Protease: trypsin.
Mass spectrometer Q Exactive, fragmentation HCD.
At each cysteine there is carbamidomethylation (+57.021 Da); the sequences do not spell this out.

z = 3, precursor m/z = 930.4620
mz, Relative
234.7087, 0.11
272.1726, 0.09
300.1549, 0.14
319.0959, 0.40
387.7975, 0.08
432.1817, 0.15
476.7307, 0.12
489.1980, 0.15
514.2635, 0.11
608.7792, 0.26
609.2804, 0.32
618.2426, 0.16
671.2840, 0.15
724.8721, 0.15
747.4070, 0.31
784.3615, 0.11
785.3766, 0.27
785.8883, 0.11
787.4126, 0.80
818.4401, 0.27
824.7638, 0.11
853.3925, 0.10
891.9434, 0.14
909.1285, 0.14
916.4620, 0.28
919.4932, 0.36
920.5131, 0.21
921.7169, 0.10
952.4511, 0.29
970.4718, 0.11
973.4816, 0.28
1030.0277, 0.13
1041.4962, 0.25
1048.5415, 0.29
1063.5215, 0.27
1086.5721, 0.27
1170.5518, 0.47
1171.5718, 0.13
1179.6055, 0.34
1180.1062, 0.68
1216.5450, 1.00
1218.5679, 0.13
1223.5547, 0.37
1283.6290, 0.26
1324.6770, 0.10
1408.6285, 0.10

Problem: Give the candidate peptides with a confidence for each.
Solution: (+42.01)-M(+15.99)ELGELLYNKSEYIETASGNKVSR
Confidence: 99%

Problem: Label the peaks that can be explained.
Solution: 747.41 y7, 818.44 y8, 919.49 y9, 1048.54 y10, 1324.68 y12, 891.94 y16 2+, 973.48 y17 2+, 1030.03 y18 2+, 1086.57 y19 2+, 1179.61 y21 2+, 319.10 b2, 432.18 b3, 489.20 b4, 618.24 b5, 909.13 precursor-CH4SO 3+, 300.15 int. ELG, 1180.11 y21 2+ iso1

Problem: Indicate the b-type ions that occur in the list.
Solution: b2, b3, b4 and b5.

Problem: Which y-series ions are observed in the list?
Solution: y7, y8, y9, y10, y12, y16, y17, y18, y19 and y21.